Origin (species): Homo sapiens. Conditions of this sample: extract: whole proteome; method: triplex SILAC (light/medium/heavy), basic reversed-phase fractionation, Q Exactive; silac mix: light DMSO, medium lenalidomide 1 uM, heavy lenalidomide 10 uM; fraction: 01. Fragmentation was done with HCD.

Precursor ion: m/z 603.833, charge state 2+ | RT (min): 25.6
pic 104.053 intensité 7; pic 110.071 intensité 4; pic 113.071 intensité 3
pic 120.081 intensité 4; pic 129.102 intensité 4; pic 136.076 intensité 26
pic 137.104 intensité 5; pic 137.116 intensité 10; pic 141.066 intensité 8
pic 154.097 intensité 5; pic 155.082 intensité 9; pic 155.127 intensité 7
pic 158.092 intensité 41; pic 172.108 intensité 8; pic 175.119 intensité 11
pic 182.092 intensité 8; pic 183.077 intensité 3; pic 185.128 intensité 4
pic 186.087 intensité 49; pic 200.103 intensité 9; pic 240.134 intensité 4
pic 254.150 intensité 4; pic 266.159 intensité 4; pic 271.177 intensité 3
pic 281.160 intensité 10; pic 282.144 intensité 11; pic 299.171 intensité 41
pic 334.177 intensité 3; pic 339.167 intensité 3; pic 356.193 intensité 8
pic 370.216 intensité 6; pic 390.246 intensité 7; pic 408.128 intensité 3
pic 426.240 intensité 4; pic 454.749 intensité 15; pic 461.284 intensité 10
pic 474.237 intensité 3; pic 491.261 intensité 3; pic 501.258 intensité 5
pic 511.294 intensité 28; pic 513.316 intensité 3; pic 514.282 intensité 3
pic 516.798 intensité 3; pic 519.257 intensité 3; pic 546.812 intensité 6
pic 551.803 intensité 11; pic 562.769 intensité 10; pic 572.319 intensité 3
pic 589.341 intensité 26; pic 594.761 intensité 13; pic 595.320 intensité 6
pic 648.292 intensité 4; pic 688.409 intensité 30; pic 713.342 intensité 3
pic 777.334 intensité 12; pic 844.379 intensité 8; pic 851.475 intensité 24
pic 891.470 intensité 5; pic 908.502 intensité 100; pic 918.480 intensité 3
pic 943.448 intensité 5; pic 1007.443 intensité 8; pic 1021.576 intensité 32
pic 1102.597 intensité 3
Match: NALGYVQASKR
Reliability: very strong
Mods: none
Calculated monoisotopic mass: 1205.6517 Da
Matched intensity: 73%
Observed mass: 1205.651 Da
Order taken from the database: S9-K10
Peak assignments: 175.119: y1+, 390.246: y3+, 461.284: y4+, 589.341: y5+, 688.409: y6+, 851.475: y7+, 426.240: y7++, 908.502: y8+, 454.749: y8++, 1021.576: y9+, 511.294: y9++, 546.812: y10++, 186.087: b2+, 299.171: b3+, 356.193: b4+, 519.257: b5+, 572.319: y5-NH3+, 891.470: y8-NH3+, 281.160: b3-H2O+, 282.144: b3-NH3+, 339.167: b4-NH3+, 158.092: a2+, 271.177: a3+, 491.261: a5+, 595.320: precursor-NH3++, 172.108: internal QA-CO, 185.128: internal AL, 200.103: internal QA, 334.177: internal LGY, 136.076: imm. Y